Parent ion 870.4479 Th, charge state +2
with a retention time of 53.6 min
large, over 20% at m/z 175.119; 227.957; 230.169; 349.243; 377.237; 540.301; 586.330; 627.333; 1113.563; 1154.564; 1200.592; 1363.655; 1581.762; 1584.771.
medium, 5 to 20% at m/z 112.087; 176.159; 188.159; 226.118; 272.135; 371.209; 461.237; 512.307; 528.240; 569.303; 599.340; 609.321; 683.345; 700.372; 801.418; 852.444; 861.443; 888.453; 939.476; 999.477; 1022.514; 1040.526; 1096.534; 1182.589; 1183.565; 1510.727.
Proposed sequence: [+229.1629]-FYSPQSTNPSINR 99%
PTMs: a TMT 6/10/11-plex tag on the N-terminus
Calculated monoisotopic mass: 1738.8841 Da
Explained intensity: 81%
Bond coverage: 8 of 12
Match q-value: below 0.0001
Protein: Tequila, isoform G (teq, Q9VSU2)
Position in protein: 1941-1953
Measured neutral mass: 1738.881 Da
Peaks accounted for: [(230.169, "intact tag"), (377.237, "b1+"), (1113.563, "y10+"), (627.333, "b3+"), (540.301, "b2+"), (1363.655, "y12+"), (349.243, "a1+"), (1200.592, "y11+"), (175.119, "y1+"), (586.330, "y5+"), (1154.564, "b8+"), (512.307, "a2+"), (852.444, "b5+"), (888.453, "y8+"), (683.345, "y6-NH3+"), (226.118, "int PQ"), (569.303, "y5-NH3+"), (599.340, "a3+"), (939.476, "b6+"), (1022.514, "b7-H2O+"), (528.240, "int PQSTN"), (112.087, "Imm-R-NH3"), (1040.526, "b7+"), (609.321, "b3-H2O+"), (272.135, "y2-NH3+"), (1182.589, "y11-H2O+"), (1183.565, "y11-NH3+"), (999.477, "y9-NH3+"), (801.418, "y7+"), (700.372, "y6+"), (861.443, "prec-H2O++"), (1096.534, "y10-NH3+")]

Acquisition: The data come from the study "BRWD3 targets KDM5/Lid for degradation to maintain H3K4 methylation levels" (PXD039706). Taxon: Drosophila melanogaster. Sample conditions: material: embryos; time: 18-24 h after egg laying; extract: anti-HA immunoprecipitation; mixed conditions: BRWD3-HA IP and Oregon-R control IP, 3 replicates each. Peptides were generated by digestion with trypsin. Setup: Orbitrap Fusion, HCD.